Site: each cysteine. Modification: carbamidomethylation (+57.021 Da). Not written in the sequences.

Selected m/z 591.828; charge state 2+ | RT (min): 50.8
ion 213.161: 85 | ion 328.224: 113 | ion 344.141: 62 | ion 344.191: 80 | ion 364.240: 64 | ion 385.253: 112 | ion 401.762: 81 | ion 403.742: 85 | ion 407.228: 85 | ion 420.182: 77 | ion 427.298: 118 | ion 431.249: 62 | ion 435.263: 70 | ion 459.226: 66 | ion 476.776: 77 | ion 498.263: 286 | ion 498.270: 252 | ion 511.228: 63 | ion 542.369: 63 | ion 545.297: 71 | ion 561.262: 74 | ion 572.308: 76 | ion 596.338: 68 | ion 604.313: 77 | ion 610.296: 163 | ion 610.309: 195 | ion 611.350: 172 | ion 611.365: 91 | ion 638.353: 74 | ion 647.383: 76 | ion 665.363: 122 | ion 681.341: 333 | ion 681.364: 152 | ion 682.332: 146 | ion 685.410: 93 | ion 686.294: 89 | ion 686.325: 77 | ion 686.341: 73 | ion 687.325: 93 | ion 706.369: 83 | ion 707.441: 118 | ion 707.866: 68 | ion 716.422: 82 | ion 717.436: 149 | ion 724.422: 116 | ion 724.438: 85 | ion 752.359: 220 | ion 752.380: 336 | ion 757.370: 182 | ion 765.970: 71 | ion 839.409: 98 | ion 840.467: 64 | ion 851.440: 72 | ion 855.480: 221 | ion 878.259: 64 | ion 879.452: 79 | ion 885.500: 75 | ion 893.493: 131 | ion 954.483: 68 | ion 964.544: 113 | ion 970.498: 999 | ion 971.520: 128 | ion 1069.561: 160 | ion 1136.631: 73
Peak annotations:
ion	m/z
y5	498.270
y6 +I	611.350
y7 +L	724.438
y8 +M	855.480
y9 +D	970.498
y10 +V	1069.561
b2 +LV	213.161
b4 +DM	459.226
b5 +L	572.308
b8 +IHA	893.493
b9 +A	964.544
Putative peptide: LVDMLIHAASL
Match probability: 0.99
Formula: C53H91N13O15S
Explained intensity: 29%
Cleavages seen: 8 of 10
From protein: Glyceraldehyde-3-phosphate dehydrogenase (gap, A0A3M7L5I1)
Position in protein: 324-334
Organism: Chryseobacterium nematophagum
Measured neutral mass: 1181.641 Da

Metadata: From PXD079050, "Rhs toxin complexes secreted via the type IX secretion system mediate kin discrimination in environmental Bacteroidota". Organism: Chryseobacterium nematophagum. Cleavage enzyme: trypsin. The experiment used timsTOF HT as its mass spectrometer.